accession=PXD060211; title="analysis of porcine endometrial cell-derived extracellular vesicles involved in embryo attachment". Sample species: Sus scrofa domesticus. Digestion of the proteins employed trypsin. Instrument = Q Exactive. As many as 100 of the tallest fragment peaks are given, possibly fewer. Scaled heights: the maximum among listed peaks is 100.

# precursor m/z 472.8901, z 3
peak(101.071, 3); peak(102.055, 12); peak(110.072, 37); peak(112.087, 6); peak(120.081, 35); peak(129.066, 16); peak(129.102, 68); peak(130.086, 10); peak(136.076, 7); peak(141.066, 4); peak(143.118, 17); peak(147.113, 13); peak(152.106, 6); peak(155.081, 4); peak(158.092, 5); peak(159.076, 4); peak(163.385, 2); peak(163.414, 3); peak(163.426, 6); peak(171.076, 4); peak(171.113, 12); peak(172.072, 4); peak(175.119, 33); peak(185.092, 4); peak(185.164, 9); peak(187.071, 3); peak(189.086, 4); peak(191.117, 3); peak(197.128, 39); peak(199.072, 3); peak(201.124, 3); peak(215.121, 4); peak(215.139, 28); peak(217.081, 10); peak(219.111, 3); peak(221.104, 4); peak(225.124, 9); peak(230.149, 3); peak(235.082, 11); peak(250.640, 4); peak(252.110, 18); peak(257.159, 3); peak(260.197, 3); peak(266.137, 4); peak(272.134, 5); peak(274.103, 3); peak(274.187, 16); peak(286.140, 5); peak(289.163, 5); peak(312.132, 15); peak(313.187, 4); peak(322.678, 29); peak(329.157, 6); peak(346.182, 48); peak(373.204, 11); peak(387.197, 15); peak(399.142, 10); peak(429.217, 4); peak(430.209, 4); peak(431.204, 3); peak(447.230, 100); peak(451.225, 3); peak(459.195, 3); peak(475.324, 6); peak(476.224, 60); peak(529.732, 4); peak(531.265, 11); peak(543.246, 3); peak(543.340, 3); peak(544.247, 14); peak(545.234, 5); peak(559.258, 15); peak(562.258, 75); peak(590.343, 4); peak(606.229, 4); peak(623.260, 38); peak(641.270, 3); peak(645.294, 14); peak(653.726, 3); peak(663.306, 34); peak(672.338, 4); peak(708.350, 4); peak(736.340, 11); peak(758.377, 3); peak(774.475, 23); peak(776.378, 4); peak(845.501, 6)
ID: ELNHM(+15.99)LTDTGNR
Assignment confidence: 0.99
Modifications: oxidation on M5
Elemental formula: C56H93N19O22S
Precursor mass error: +1.5 ppm
Share of listed intensity explained: 57%
Backbone bonds with an ion: 7 of 11
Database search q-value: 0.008
Residues the ladder does not order: E1-M5
Fragment assignments: 447.230 -> y4; 562.258 -> y5; 476.224 -> b4-H2O; 346.182 -> y3; 623.260 -> b5-H2O; 110.072 -> immonium H; 663.306 -> y6; 175.119 -> y1; 215.139 -> a2; 252.110 -> internal NH; 312.132 -> b5-H2O++; 645.294 -> y6-H2O; 544.247 -> y5-H2O; 102.055 -> a1; 736.340 -> b6-H2O; 399.142 -> internal NHM(+15.99); 217.081 -> internal TD; 225.124 -> b2-H2O; 329.157 -> y3-NH3; 112.087 -> immonium R-NH3; 289.163 -> y2; 545.234 -> y5-NH3; 158.092 -> y1-NH3; 272.134 -> y2-NH3; 189.086 -> internal TD-CO; 141.066 -> internal TG-H2O; 159.076 -> internal TG; 430.209 -> y4-NH3; 429.217 -> y4-H2O; 172.072 -> internal GN; 758.377 -> y7-H2O; 641.270 -> b5; 274.103 -> internal DTG; 199.072 -> internal TD-H2O